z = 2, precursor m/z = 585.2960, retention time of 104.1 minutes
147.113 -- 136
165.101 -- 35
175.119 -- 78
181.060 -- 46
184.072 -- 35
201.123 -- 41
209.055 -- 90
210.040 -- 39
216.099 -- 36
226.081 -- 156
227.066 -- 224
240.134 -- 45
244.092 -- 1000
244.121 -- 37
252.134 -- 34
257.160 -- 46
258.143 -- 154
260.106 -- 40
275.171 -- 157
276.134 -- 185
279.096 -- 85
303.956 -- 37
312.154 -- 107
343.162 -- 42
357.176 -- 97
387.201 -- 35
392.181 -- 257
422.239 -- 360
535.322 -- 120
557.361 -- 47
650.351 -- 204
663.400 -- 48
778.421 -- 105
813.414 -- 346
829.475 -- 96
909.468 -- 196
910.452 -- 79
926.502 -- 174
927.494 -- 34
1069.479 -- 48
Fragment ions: y1 +K (147.113); y2 +Q (275.171); y3 +F (422.239); y4 +I (535.322); y5 +D (650.351); y6 +Y (813.414); y7 +I (926.502); b2 +DQ (244.092); b3 +I (357.176); y2-H2O (257.160); y2-NH3 (258.143); y7-NH3 (909.468); b2-H2O (226.081); b2-NH3 (227.066); a2 (216.099); internal FQ (276.134); internal YD (279.096); internal IYD (392.181)
Proposed sequence: DQIYDIFQK
Reliability: very high, 99%
Calculated monoisotopic mass: 1168.5764 Da | Explained intensity: 77% | Bond coverage: 7 of 8 | Taxon: Homo sapiens | Order not fixed by the main ion series: D1-Q2

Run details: Sample from Homo sapiens. The study asks how loss of the E3 ubiquitin ligase TRAF7, mutated in meningioma, rewires the proteome of primary meningeal cells. These shotgun proteome runs likely compare TRAF7 knockdown (shTRAF7) with GFP control knockdown (shGFP), in triplicate. Sample details: material: primary meningeal cells; extract: tryptic digest, total proteome. The enzyme used for digestion was trypsin. Mass spectrometer: Q Exactive HF.